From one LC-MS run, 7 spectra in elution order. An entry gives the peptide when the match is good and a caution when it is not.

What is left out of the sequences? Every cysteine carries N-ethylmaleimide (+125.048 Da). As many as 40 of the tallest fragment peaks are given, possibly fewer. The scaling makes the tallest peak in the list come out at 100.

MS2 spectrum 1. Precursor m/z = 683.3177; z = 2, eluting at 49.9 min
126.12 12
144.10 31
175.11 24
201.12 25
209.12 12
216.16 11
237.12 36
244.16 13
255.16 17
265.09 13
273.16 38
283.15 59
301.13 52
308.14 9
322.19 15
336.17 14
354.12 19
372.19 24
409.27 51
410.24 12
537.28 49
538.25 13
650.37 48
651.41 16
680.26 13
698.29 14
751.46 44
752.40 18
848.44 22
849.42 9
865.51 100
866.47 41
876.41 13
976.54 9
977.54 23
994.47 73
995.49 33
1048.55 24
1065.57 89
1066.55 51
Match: [+42.0106]-EEAENTLQSFR
Conf.: leaning
Peak labels: a1 144.10; y1 175.11; a2 273.16; b2-H2O 283.15; b2 301.13; y2 322.19; b3-H2O 354.12; b3 372.19; y3 409.27; y3 M+1 410.24; y4 537.28; y4 M+1 538.25; y5 650.37; y5 M+1 651.41; b6-H2O 698.29; y6 751.46; y6 M+1 752.40; y7-NH3 848.44; y7-NH3 M+1 849.42; y7 865.51; y7 M+1 866.47; y8-H2O 976.54; y8-NH3 977.54; y8 994.47; y8 M+1 995.49; y9-NH3 1048.55; y9 1065.57; y9 M+1 1066.55

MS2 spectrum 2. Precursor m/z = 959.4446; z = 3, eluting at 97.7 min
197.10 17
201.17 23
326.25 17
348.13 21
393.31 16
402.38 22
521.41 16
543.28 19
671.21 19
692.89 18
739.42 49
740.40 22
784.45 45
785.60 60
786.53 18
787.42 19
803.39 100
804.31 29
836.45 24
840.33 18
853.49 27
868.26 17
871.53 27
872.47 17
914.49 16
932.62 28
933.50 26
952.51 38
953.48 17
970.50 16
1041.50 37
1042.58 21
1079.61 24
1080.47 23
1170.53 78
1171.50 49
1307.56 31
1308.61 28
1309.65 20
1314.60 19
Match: [+42.0106]-AYHEQLSVAEITNACFEPANQM[+15.9949]VK
Conf.: leaning
Peak labels: y3++ 197.10; y3 393.31; y7++ 402.38; y4 521.41; b4 543.28; b5 671.21; b12++ 692.89; b6 784.45; b14++ 785.60; y7 803.39; y7 M+1 804.31; b7-H2O 853.49; b7 871.53; b7 M+1 872.47; y8-H2O 914.49; y8 932.62; b8-H2O 952.51; b8-H2O M+1 953.48; b8 970.50; b9 1041.50; b9 M+1 1042.58; y9 1079.61; b10 1170.53; b10 M+1 1171.50; y10 1307.56; y10 M+1 1308.61

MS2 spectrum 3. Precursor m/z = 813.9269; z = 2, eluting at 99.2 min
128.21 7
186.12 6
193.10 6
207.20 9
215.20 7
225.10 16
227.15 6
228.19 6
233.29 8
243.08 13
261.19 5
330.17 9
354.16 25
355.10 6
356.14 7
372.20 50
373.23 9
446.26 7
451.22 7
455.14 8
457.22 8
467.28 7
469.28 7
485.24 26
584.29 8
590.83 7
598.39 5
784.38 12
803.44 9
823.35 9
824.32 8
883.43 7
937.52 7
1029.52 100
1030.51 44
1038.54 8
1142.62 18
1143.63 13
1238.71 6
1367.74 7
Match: [+42.0106]-LSELLPEEVEAEVK
Conf.: doubtful
Peak labels: a1 128.21; a2 215.20; b2-H2O 225.10; b2 243.08; b3-H2O 354.16; b3-H2O M+1 355.10; b3 372.20; b3 M+1 373.23; y4 446.26; a4 457.22; b4-H2O 467.28; b4 485.24; b5 598.39; y7 803.44; y9 1029.52; y9 M+1 1030.51; y10 1142.62; y10 M+1 1143.63; y11-NH3 1238.71; y12-NH3 1367.74

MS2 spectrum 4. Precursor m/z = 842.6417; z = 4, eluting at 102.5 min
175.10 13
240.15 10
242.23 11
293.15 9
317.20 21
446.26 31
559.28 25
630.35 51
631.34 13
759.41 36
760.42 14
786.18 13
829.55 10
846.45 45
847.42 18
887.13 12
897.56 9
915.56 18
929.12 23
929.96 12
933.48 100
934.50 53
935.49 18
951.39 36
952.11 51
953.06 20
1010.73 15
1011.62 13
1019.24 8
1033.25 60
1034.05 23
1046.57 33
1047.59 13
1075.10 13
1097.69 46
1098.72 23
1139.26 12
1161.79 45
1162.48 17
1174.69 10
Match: AKVDEFPLCGHM[+15.9949]VSDEYEQLSSEALEAAR picked at isotope +2
Conf.: fairly confident
Monoisotopic mass: 3364.5228 Da | Intensity explained: 49% | Cleavages seen: 10 of 28
Peak labels: y1 175.10; y3 317.20; y4 446.26; y5 559.28; y6 630.35; y6 M+1 631.34; y7 759.41; y7 M+1 760.42; y8 846.45; y8 M+1 847.42; y9-H2O 915.56; y9 933.48; y9 M+1 934.50; y10 1046.57; y10 M+1 1047.59; y11 1174.69

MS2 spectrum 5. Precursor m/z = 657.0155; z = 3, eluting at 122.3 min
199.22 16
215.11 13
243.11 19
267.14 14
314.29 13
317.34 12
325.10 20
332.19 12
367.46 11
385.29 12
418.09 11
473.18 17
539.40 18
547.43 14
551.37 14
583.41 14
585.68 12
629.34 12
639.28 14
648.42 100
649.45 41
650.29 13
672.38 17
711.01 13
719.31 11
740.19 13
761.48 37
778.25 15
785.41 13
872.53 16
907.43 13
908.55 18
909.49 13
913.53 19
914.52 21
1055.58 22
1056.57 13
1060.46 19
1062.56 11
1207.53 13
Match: KCDISLQFFLPFSLGK picked at isotope +1
Conf.: confident
Monoisotopic mass: 1967.0227 Da | Intensity explained: 51% | Cleavages seen: 8 of 15
Peak labels: y3 317.34; y5 551.37; y10-H2O++ 583.41; y6 648.42; y6 M+1 649.45; b5 672.38; y7 761.48; b6 785.41; y8 908.55; y8 M+1 909.49; b7 913.53; y9 1055.58; y9 M+1 1056.57; b8 1060.46; b9 1207.53

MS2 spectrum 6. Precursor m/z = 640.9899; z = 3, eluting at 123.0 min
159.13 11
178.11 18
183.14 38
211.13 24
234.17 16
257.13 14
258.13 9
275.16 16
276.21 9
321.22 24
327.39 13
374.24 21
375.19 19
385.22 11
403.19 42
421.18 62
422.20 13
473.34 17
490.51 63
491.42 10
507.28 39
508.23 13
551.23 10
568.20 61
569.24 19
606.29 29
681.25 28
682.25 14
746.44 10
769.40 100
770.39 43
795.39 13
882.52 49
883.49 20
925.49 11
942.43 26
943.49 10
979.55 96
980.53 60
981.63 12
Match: [+42.0106]-YSQFINFPIYVWSSK
Conf.: fairly confident
Monoisotopic mass: 1919.9458 Da | Intensity explained: 84% | Cleavages seen: 11 of 14
Peak labels: imm(W) 159.13; a1 178.11; b3++ 211.13; y2 234.17; b2-H2O 275.16; y3 321.22; y6++ 385.22; b3-H2O 403.19; b3 421.18; b3 M+1 422.20; y8++ 490.51; y4 507.28; y4 M+1 508.23; b4-NH3 551.23; b4 568.20; b4 M+1 569.24; y5 606.29; b5 681.25; b5 M+1 682.25; y6 769.40; y6 M+1 770.39; b6 795.39; y7 882.52; y7 M+1 883.49; b7 942.43; b7 M+1 943.49; y8 979.55; y8 M+1 980.53

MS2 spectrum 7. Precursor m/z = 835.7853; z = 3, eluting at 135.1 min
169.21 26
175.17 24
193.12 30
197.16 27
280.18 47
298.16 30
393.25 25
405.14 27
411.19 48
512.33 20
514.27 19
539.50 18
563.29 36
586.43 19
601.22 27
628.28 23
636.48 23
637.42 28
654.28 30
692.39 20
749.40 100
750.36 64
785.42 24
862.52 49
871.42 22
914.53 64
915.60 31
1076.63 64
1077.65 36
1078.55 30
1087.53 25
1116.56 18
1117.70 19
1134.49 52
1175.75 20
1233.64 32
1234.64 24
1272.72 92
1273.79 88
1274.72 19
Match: [+42.0106]-WTAISALEYGVPVTLIGEAVFAR
Conf.: leaning
Peak labels: y1 175.17; y3++ 197.16; y3 393.25; b4 514.27; y5 563.29; b5 601.22; b6-H2O 654.28; y6 692.39; y7 749.40; b7 785.42; y8 862.52; b8 914.53; b8 M+1 915.60; y10 1076.63; y10 M+1 1077.65; b10-H2O 1116.56; b10 1134.49; y11 1175.75; b11 1233.64; b11 M+1 1234.64; y12 1272.72; y12 M+1 1273.79

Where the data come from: Organisms in this study: Homo sapiens and Mus musculus. The study asks whether disrupting selenocysteine metabolism upstream of GPX4 drives oxidative cell death, measuring protein S-cysteinylation. PSTK-knockout human HT-1080 cells and Txnrd1-knockout mouse Pfa1 cells were treated with or without buthionine sulfoximine to deplete glutathione, in the presence of liproxstatin-1, and cysteinylated, NEM-capped and unmodified cysteines were quantified in the same run. Sample details: extract: in-gel tryptic digest. Proteins were cut into peptides with trypsin. Acquired on Orbitrap Fusion Lumos with HCD. Fragment masses are of low resolution, good to about 0.5 m/z.